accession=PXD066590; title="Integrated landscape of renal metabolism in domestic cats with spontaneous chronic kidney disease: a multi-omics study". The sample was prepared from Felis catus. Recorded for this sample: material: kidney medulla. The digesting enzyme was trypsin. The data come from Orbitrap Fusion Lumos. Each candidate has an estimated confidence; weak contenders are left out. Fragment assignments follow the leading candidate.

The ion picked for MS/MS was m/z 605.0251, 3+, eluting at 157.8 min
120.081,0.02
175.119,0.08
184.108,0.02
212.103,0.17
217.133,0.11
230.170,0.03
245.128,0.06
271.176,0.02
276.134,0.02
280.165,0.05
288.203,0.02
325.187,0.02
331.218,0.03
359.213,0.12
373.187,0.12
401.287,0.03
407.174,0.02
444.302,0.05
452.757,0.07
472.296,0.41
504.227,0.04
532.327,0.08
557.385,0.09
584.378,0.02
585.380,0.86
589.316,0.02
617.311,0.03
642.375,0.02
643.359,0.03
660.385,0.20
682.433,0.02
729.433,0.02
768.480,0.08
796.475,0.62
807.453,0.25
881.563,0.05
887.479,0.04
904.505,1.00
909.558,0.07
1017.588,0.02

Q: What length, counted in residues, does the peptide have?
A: A total of 13 residues.

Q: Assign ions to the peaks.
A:
y1 +R	175.119
y2 +L	288.203
y3 +L	401.287
y4 +M	532.327
y5 +Q	660.385
y6 +F	807.453
y7 +P	904.505
y7²⁺	452.757
y8 +I	1017.588
b1 +(+229.16)-E	359.213
b2 +L	472.296
b3 +I	585.380
b4 +P	682.433
b5 +N	796.475
b6 +I	909.558
y2-NH3	271.176
y5-NH3	643.359
y7-NH3	887.479
a1	331.218
a2	444.302
a3	557.385
a5	768.480
a6	881.563
int(PN-CO)	184.108
int(PN)	212.103
int(PF-CO)	217.133
int(PF)	245.128
int(FQ)	276.134
int(IPN)	325.187
int(PFQ)	373.187
int(FQM)	407.174
int(PFQM)	504.227
int(PFQML)	617.311
Imm-F	120.081
tag ion	230.170

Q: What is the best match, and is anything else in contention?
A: (+229.16)-ELIPNIPFQMLLR [almost certain]

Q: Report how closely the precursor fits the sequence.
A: Compared with the calculated m/z (605.0251), the error amounts to 0.0 ppm.